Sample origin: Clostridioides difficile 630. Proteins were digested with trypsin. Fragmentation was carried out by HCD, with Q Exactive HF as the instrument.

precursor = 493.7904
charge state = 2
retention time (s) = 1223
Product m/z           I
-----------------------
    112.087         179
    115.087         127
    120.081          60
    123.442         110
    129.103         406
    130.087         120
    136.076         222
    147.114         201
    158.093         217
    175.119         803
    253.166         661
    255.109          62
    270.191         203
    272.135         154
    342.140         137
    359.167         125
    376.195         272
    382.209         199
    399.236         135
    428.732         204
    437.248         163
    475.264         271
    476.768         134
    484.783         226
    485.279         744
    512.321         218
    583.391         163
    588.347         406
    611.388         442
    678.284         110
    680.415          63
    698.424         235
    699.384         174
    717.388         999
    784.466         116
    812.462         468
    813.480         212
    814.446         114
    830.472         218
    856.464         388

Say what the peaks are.
175.119 (y1 +R) | 376.195 (y3 +SN) | 475.264 (y4 +V) | 588.347 (y5 +L) | 717.388 (y6 +E) | 437.248 (y7(2+) +R) | 270.191 (b2 +IR) | 399.236 (b3 +E) | 512.321 (b4 +L) | 611.388 (b5 +V) | 698.424 (b6 +S) | 812.462 (b7 +N) | 158.093 (y1-17) | 272.135 (y2-17) | 359.167 (y3-17) | 699.384 (y6-18) | 856.464 (y7-17) | 428.732 (y7-17(2+)) | 253.166 (b2-17) | 382.209 (b3-17) | 680.415 (b6-18) | 583.391 (a5) | 784.466 (a7) | 484.783 (precursor-18(2+)) | 485.279 (precursor-17(2+)) | 112.087 (imm R-17)

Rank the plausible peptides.
IRELVSNR
Estimated confidence: 0.99

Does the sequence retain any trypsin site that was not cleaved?
Missed cleavages: 1; C-terminal to R2.

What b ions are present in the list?
b2, b3, b4, b5, b6 and b7.

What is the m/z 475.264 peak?
The signal at m/z 475.264 corresponds to y4, namely the last 4 residues (VSNR), charge 1+.